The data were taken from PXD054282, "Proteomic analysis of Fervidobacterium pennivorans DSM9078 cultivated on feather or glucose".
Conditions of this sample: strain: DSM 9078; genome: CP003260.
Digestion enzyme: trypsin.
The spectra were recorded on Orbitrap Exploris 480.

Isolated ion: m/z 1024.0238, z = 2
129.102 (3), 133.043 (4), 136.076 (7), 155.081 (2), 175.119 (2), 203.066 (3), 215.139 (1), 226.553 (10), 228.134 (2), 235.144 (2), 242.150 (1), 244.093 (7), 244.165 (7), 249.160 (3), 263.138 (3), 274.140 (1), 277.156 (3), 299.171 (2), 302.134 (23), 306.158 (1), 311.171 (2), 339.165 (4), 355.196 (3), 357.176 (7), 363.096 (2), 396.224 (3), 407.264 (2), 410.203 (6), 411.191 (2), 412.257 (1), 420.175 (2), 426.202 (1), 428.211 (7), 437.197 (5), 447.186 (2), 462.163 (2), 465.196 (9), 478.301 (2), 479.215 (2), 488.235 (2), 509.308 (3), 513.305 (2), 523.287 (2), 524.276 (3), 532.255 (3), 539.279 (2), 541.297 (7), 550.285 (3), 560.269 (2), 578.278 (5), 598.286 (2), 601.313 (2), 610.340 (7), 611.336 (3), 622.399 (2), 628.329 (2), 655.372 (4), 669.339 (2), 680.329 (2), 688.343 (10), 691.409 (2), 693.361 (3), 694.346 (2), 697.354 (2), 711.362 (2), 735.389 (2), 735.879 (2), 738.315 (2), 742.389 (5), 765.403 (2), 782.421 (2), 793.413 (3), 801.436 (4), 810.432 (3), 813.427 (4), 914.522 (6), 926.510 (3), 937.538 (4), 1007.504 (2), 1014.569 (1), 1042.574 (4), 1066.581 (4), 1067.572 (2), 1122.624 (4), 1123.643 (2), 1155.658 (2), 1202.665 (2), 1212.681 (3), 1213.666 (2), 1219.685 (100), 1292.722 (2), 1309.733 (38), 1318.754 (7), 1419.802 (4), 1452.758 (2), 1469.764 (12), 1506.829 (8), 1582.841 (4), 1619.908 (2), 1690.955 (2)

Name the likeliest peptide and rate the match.
SDVYLC(cam)PGLQLISLDEPK
Estimated confidence: secure

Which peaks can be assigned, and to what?
129.102 y1-H2O, 133.043 C(cam) immonium, 136.076 Y immonium, 203.066 b2, 244.165 y2, 274.140 a3, 299.171 int. GLQ, 302.134 b3, 355.196 y3-H2O, 396.224 int. PGLQ, 412.257 int. GLQL, 447.186 b4-H2O, 465.196 b4, 488.235 y4, 509.308 int. PGLQL, 550.285 a5, 560.269 b5-H2O, 578.278 b5, 601.313 y5, 655.372 y12++, 688.343 y6, 735.389 y13++, 738.315 b6, 801.436 y7, 914.522 y8, 1042.574 y9, 1155.658 y10, 1212.681 y11, 1292.722 y12-NH3, 1309.733 y12, 1452.758 y13-NH3, 1469.764 y13, 1582.841 y14
Another precursor seems to contribute: ENIALSTVPPVIAPLPEMR (2+), giving 175.119 y1, 244.093 b2, 306.158 y2, 357.176 b3, 428.211 b4, 532.255 y4, 541.297 b5, 628.329 b6, 742.389 y6, 813.427 y7, 926.510 y8, 1122.624 y10, 1219.685 y11, 1318.754 y12, 1419.802 y13, 1506.829 y14, 1619.908 y15, 1690.955 y16